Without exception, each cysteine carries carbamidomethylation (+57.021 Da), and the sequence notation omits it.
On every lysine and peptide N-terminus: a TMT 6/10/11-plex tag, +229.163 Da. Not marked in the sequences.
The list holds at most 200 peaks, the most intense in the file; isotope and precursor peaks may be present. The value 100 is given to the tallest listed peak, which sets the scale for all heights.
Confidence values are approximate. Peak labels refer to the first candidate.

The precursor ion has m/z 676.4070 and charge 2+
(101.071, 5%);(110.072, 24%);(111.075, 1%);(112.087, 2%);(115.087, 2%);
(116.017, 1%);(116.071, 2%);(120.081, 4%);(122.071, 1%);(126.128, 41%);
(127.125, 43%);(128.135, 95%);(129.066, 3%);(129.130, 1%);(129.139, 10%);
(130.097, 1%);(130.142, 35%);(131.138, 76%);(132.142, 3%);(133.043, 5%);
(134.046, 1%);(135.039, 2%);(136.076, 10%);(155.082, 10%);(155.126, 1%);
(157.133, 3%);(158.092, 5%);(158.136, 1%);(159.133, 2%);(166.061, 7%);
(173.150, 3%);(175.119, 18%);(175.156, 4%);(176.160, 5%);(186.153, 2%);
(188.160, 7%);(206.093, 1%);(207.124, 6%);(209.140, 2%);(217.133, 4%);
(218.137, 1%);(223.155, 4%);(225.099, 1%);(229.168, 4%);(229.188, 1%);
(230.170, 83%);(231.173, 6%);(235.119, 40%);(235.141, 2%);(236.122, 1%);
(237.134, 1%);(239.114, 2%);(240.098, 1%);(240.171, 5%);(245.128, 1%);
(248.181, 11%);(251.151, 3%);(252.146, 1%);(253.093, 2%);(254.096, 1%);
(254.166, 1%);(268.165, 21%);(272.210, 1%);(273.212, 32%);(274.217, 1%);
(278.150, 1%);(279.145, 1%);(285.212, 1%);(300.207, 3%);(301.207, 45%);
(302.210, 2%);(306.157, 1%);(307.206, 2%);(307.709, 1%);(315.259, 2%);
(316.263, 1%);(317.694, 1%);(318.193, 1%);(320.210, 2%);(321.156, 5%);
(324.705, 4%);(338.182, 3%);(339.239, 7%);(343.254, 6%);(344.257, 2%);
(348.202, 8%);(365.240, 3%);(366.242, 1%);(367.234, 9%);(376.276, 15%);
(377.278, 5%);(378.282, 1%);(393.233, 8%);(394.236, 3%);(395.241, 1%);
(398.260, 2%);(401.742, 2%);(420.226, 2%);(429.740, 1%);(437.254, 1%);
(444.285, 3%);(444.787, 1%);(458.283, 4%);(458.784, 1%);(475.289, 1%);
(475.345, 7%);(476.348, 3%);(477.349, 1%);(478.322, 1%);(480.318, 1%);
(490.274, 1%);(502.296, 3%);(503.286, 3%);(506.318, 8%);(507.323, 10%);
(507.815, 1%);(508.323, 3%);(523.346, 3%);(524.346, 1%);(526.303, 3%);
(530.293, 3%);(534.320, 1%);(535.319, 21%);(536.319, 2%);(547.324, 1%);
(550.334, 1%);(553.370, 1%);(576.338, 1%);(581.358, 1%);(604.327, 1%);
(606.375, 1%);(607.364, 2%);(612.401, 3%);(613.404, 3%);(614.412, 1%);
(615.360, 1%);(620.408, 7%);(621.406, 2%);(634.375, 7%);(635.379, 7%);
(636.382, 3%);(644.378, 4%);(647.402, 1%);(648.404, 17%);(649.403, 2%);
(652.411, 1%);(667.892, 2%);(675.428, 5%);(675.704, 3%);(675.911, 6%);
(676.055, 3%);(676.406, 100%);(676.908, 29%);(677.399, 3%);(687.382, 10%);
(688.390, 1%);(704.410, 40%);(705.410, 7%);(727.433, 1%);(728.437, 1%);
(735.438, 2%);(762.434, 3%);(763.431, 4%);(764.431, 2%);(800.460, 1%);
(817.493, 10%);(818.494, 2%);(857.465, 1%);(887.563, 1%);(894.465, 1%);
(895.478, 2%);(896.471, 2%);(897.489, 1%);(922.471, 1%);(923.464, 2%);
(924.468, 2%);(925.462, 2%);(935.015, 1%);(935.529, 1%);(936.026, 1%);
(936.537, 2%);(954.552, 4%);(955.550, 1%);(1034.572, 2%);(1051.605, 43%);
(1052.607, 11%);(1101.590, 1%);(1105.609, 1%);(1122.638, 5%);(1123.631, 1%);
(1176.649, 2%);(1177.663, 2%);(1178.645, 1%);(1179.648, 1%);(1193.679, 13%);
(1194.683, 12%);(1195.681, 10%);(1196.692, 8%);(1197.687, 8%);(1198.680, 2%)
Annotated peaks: 110.072 = imm(H), 111.075 = imm(H) 13C, 112.087 = imm(R-17), 126.128 = tag reporter, 127.125 = tag reporter, 128.135 = tag reporter, 129.130 = tag reporter, 129.139 = tag reporter, 130.142 = tag reporter, 131.138 = tag reporter, 132.142 = tag reporter 13C, 136.076 = imm(Y), 155.082 = PG internal, 158.092 = y1-17, 175.119 = y1, 207.124 = PH-28 internal, 223.155 = HI-28 internal, 230.170 = cleaved tag, 231.173 = cleaved tag 13C, 235.119 = PH internal, 236.122 = PH internal 13C, 251.151 = HI internal, 268.165 = IPG internal, 273.212 = a1, 274.217 = a1 13C, 301.207 = b1, 302.210 = b1 13C, 321.156 = y2-17, 338.182 = y2, 348.202 = PHI internal, 367.234 = PGLV internal, 398.260 = b2, 401.742 = b6^2, 420.226 = y3-17, 437.254 = y3, 458.283 = b7^2, 458.784 = b7^2 13C, 507.323 = a3, 507.815 = b8^2, 508.323 = a3 13C, 526.303 = y9^2, 535.319 = b3, 536.319 = b3 13C, 550.334 = y4, 615.360 = PHIPGL internal, 620.408 = a4, 621.406 = a4 13C, 648.404 = b4, 649.403 = b4 13C, 667.892 = p-17^2, 676.406 = p^2, 676.908 = p^2 13C, 687.382 = y6-17, 688.390 = y6-17 13C, 704.410 = y6, 705.410 = y6 13C, 800.460 = y7-17, 817.493 = y7, 818.494 = y7 13C, 954.552 = y8, 955.550 = y8 13C, 1034.572 = y9-17, 1051.605 = y9, 1052.607 = y9 13C
Best candidate: APHIPGLVYR 99%
Modifications: only the fixed ones; Formula: C61[13C]4H103N16[15N]O14; Theoretical neutral mass: 1350.7975 Da; Mass error: +1.4 ppm; Share of listed intensity explained: 73%; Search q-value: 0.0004; Measured neutral mass: 1350.799 Da; Peptide ends: one end was not made by the enzyme; Stretches of unproven order: P5-G6

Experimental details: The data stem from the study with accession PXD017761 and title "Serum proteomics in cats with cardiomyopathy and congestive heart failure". The specimen is from Felis catus. Serum proteins reduced (DTT), alkylated (IAA), acetone-precipitated, trypsin-digested, TMT sixplex labelled with pooled internal standard (126); nanoLC C18 120 min gradient on Q Exactive Plus, positive DDA Top8, HCD. The sample: material: serum. The proteins underwent trypsin digestion.